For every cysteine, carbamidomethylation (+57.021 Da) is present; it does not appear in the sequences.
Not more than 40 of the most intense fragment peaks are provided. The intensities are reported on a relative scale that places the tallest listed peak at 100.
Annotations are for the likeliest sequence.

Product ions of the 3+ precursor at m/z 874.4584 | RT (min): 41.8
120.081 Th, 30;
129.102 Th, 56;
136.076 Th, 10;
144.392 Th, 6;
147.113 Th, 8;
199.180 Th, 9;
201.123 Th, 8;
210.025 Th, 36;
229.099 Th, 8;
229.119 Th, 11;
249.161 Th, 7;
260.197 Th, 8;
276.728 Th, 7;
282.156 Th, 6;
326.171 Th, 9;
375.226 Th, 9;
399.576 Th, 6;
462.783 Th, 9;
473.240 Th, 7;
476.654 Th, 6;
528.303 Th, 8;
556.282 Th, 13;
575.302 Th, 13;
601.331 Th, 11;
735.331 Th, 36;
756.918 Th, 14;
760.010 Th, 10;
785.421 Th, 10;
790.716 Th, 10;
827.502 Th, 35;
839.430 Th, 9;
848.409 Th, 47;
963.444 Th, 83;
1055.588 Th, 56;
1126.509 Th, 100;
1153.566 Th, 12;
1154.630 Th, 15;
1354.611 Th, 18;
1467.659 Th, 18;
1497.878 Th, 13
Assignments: 147.113 (y1 +K), 260.197 (y2 +L), 375.226 (y3 +D), 575.302 (y5 +AE), 735.331 (y6 +C), 848.409 (y7 +L), 963.444 (y8 +D), 827.502 (b7), 462.783 (b8^2+ +P), 129.102 (y1-18), 199.180 (a2), 326.171 (internal PVE), 473.240 (internal PVEF), 120.081 (imm F)
Rank 1: ILKPVEFPM(ox)VLDLFDLCAEDLK - high
Modifications: oxidation on M9
Formula: C121H193N25O35S2
Error: +0.1 ppm
Bonds covered: 9 of 21
Measured neutral mass: 2620.353 Da
Stretches of unproven order: I1-F7, M9-F14, A18-E19

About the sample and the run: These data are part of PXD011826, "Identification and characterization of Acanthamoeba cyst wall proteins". organism=Acanthamoeba castellanii str. Neff. Sample details: strain: Neff; material: purified mature cyst walls. The enzyme used for digestion was trypsin.